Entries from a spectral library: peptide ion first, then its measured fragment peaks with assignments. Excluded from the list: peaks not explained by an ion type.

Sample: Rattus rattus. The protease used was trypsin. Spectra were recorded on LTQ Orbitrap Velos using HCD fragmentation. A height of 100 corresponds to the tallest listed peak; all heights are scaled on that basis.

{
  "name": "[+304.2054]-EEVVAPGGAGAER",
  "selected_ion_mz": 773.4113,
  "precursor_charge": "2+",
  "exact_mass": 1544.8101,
  "ms2": [[102.0551, 33, "immonium E"], [112.0870, 18, "immonium R-NH3"], [158.0923, 27, "y1-NH3"], [175.1191, 100, "y1"], [286.1520, 13, "y2-H2O"], [287.1346, 14, "y2-NH3"], [305.2080, 11, "intact tag"], [309.1561, 14, "y7 2+"], [358.1615, 13, "y3-NH3"], [415.1942, 11, "y4-NH3"], [434.2520, 84, "b1"], [535.2994, 25, "a2"], [563.2939, 79, "b2"], [634.3734, 11, "a3"], [662.3622, 22, "b3"], [714.3549, 19, "y8"]]
}
Conf.: 0.99

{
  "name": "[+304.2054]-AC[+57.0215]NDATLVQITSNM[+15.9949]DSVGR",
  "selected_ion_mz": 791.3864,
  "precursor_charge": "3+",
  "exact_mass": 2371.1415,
  "ms2": [[101.0711, 8, "immonium Q"], [175.1194, 9, "y1"], [228.1341, 20, "int. VQ"], [232.1402, 24, "y2"], [242.1508, 5, "int. QI"], [331.2069, 6, "y3"], [341.2176, 7, "int. LVQ"], [376.2455, 22, "b1"], [418.2409, 22, "y4"], [491.7169, 7, "y9 2+"], [533.2703, 10, "y5"], [536.2736, 8, "b2"], [650.3098, 6, "b3"], [680.3068, 7, "y6"], [730.3398, 9, "y7-CH4SO"], [765.3440, 25, "b4"], [794.3425, 13, "y7"], [817.3719, 16, "y8-CH4SO"], [818.3919, 7, "b5-H2O"], [836.3789, 24, "b5"], [881.3798, 38, "y8"], [918.4274, 43, "y9-CH4SO"], [919.4241, 100, "b6-H2O"], [937.4328, 67, "b6"], [982.4265, 59, "y9"], [1031.5193, 19, "y10-CH4SO"], [1032.5060, 27, "b7-H2O"], [1050.5178, 71, "b7"], [1095.5078, 25, "y10"], [1149.5817, 46, "b8"], [1159.5734, 15, "y11-CH4SO"], [1223.5719, 12, "y11"], [1224.5813, 13, "y11 13C"], [1277.6407, 11, "b9"], [1278.6342, 14, "b9 13C"], [1390.7471, 8, "b10"], [1391.7295, 7, "b10 13C"]]
}
Conf.: 0.99

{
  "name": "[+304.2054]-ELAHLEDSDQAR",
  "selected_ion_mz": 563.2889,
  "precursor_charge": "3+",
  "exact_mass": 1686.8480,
  "ms2": [[101.0709, 2, "immonium Q"], [110.0713, 100, "immonium H"], [112.0869, 3, "immonium R-NH3"], [158.0923, 9, "y1-NH3"], [175.1190, 20, "y1"], [181.1081, 3, "int. AH-CO"], [203.0665, 2, "int. DS"], [209.1032, 4, "int. AH"], [215.1389, 3, "int. LE-CO"], [223.1554, 6, "int. HL-CO"], [243.1340, 2, "int. LE"], [244.0928, 3, "int. DQ"], [246.1562, 3, "y2"], [251.1502, 4, "int. HL"], [305.2096, 3, "intact tag"], [356.2001, 2, "y3-H2O"], [357.1864, 3, "y3-NH3"], [374.2147, 26, "y3"], [378.2202, 7, "b4 2+"], [406.2572, 4, "a1"], [434.2522, 53, "b1"], [446.1518, 2, "int. DSDQ"], [519.3411, 10, "a2"], [547.3363, 43, "b2"], [576.2733, 20, "y5"], [590.3830, 7, "a3"], [618.3733, 45, "b3"], [691.3004, 9, "y6"], [727.4397, 2, "a4"], [755.4337, 2, "b4"], [802.3331, 4, "y7-H2O"], [803.3268, 2, "y7-H2O 13C"], [820.3423, 13, "y7"], [933.4275, 12, "y8"]]
}
Conf.: 0.99

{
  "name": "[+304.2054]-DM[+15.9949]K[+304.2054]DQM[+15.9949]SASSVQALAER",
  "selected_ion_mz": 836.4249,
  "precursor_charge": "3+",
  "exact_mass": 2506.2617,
  "ms2": [[101.0709, 8, "immonium Q"], [112.0865, 6, "immonium R-NH3"], [158.0926, 10, "y1-NH3"], [175.1191, 71, "y1"], [201.0877, 7, "int. AE"], [287.1355, 7, "y2-NH3"], [304.1620, 9, "y2"], [305.2084, 9, "intact tag"], [358.1707, 8, "y3-NH3"], [375.1989, 19, "y3"], [392.2425, 8, "a1"], [420.2368, 100, "b1"], [488.2857, 14, "y4"], [503.2737, 19, "b2-CH4SO"], [557.8026, 13, "b4 2+"], [559.3206, 23, "y5"], [567.2745, 5, "b2"], [670.3510, 11, "y6-NH3"], [687.3785, 29, "y6"], [786.4490, 17, "y7"], [873.4774, 24, "y8"], [960.5120, 37, "y9"], [1031.5516, 25, "y10"], [1118.5836, 31, "y11"], [1201.6174, 16, "y12-CH4SO"], [1329.6766, 15, "y13-CH4SO"]]
}
Conf.: 0.99

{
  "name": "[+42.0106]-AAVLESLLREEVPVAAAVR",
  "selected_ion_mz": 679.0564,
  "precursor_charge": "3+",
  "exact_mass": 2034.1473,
  "ms2": [[102.0547, 6, "immonium E"], [112.0867, 8, "immonium R-NH3"], [143.1178, 20, "int. AV-CO"], [158.0925, 13, "y1-NH3"], [169.1336, 58, "int. VP-CO"], [171.1131, 10, "int. AV"], [175.1192, 58, "y1"], [185.0921, 74, "b2"], [197.1287, 32, "int. VP"], [214.1180, 13, "int. AAA"], [215.1401, 6, "int. LE-CO"], [243.1339, 16, "int. LE"], [256.1659, 39, "a3"], [257.1597, 15, "y2-NH3"], [268.1656, 33, "int. PVA"], [284.1606, 80, "b3"], [312.1557, 16, "int. LES-H2O"], [313.1863, 11, "int. VAAA"], [328.1982, 11, "y3-NH3"], [330.1650, 12, "int. LES"], [339.2030, 17, "int. PVAA"], [397.2451, 24, "b4"], [410.2395, 16, "int. PVAAA"], [416.2624, 17, "y4"], [425.2394, 6, "int. EVPV"], [487.2989, 53, "y5"], [526.2914, 8, "b5"], [586.3669, 22, "y6"], [666.3966, 6, "y7-NH3"], [683.4212, 100, "y7"], [755.4405, 6, "y14 2+"], [755.9434, 10, "y14 2+ 13C"], [782.4929, 14, "y8"], [783.4855, 7, "y8 13C"], [819.9623, 6, "y15 2+"], [911.5343, 8, "y9"], [995.5919, 6, "b9"], [1040.5681, 14, "y10"], [1041.5820, 14, "y10 13C"], [1225.6818, 17, "a11"], [1226.6787, 18, "a11 13C"], [1253.6725, 13, "b11"]]
}
Conf.: 0.99